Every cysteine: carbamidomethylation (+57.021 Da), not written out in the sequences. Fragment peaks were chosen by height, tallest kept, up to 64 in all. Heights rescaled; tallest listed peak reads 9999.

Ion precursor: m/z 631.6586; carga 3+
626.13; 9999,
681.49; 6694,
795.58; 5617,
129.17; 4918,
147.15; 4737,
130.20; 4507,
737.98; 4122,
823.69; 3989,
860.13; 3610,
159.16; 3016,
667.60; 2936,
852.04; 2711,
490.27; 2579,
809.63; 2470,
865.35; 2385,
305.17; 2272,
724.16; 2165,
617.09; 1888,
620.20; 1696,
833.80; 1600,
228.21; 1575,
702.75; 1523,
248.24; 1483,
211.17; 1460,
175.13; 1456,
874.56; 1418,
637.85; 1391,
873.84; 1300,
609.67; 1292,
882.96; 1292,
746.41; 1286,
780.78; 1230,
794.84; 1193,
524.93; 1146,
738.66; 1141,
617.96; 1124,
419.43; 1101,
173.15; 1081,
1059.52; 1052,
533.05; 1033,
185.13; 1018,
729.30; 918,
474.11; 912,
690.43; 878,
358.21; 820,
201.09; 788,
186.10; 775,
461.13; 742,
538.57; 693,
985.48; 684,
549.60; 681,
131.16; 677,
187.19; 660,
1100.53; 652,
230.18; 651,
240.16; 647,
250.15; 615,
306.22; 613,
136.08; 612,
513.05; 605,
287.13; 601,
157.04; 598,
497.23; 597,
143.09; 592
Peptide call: ARFDEATREWVLNGTK
Probability: 99%
Close rivals: none
PTMs: none
Elemental formula: C83H129N25O26
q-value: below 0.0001
From protein: Acyl-CoA dehydrogenase (MSMEG_0531, A0QPV4)
Location: 144-159
Protein's organism: Mycolicibacterium smegmatis
Measured neutral mass: 1891.954 Da
Order taken from the database: A1-R2, F3-D4, T7-V11
Peak identities:
y1-18: 129.17
y1: 147.15
immonium W: 159.16
b2-17: 211.17
b2: 228.21
y2-18: 230.18
y2: 248.24
y3-18: 287.13
y3: 305.17
b3-17: 358.21
y8^2 or b8^2: 474.11
b4: 490.27
y11^2: 637.85
b11^2: 681.49
b6: 690.43
y12^2: 702.75
b12^2: 737.98
b13^2: 794.84
b14^2: 823.69
y14^2: 833.80
b15^2: 873.84
b9-17: 1059.52

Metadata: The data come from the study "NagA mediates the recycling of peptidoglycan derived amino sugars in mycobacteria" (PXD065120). Taxon: Mycolicibacterium smegmatis. The sample: material: whole cells; medium: Middlebrook 7H9; time: mid-exponential phase (OD600 0.8); genotype: wild type. The peptides come from proteins digested with trypsin. Instrument: Orbitrap Fusion. The fragment scans are low resolution (about ±0.5 m/z).